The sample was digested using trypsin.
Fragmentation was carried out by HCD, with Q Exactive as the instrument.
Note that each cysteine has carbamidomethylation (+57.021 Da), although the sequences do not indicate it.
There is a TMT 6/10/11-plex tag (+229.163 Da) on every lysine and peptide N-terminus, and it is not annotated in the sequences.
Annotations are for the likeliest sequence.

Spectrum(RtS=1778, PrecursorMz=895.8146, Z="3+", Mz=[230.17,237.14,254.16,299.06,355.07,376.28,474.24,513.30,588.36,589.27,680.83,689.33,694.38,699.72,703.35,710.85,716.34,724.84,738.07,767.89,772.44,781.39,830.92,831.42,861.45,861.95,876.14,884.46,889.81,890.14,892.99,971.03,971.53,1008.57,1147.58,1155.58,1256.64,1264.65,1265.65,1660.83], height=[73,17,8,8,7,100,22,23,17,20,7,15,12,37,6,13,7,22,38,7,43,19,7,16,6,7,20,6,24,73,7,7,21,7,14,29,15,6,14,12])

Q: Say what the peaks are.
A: 376.28: y1 +K, 588.36: y3 +PN[+0.9840], 772.44: y5 +PS, 513.30: y7^2 +PR, 892.99: y15^2, 971.03: y17^2 +GV, 699.72: y18^3 +R, 738.07: y19^3 +D, 474.24: b2 +ED, 589.27: b3 +D, 689.33: b11^2, 724.84: b12^2 +A, 781.39: b13^2 +L, 1660.83: b14 +V, 830.92: b14^2, 1155.58: b20^2, 1008.57: y7-NH3, 889.81: parent-H2O^3, 890.14: parent-NH3^3, 254.16: int PR, 230.17: whole tag

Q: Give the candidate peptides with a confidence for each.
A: EDDRGVSQSSSALVPRPSPN[+0.9840]K (99%)